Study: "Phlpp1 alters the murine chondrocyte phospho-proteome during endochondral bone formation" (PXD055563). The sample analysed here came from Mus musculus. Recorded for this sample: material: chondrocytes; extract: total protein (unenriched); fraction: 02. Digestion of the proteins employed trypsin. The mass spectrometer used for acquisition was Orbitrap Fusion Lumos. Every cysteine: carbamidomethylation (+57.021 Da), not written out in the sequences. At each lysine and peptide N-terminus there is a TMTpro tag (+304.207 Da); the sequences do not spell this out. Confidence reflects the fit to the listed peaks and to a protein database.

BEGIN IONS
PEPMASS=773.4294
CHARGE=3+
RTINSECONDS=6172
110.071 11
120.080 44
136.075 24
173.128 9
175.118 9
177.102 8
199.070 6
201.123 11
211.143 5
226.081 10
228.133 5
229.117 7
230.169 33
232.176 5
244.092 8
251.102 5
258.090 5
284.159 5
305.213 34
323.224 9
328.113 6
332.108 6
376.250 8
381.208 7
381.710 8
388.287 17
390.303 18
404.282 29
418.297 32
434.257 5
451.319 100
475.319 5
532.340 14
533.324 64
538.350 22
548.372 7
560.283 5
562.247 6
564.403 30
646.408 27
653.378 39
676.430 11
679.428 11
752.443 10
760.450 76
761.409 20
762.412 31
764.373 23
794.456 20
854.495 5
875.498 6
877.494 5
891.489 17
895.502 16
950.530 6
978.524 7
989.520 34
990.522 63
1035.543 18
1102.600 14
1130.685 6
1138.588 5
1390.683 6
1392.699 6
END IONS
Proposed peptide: VQNDIDIYSLTVDSK - very high, 99%
Modifications: only the fixed ones
Theoretical neutral mass: 2317.2662 Da
Mass error: +0.1 ppm
Backbone bonds with an ion: 9 of 14
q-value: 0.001
From protein: Inter-alpha-trypsin inhibitor heavy chain H4 (ITIH4, Q3T052)
Residues the ladder does not order: N3-D4, I5-D6, Y8-T11
Peak labels: 451.319 y1, 653.378 y3, 305.213 cleaved tag, 989.520 b6, 404.282 b1, 136.075 immonium Y, 538.350 y2, 761.409 b4, 532.340 b2, 1102.600 b7, 752.443 y4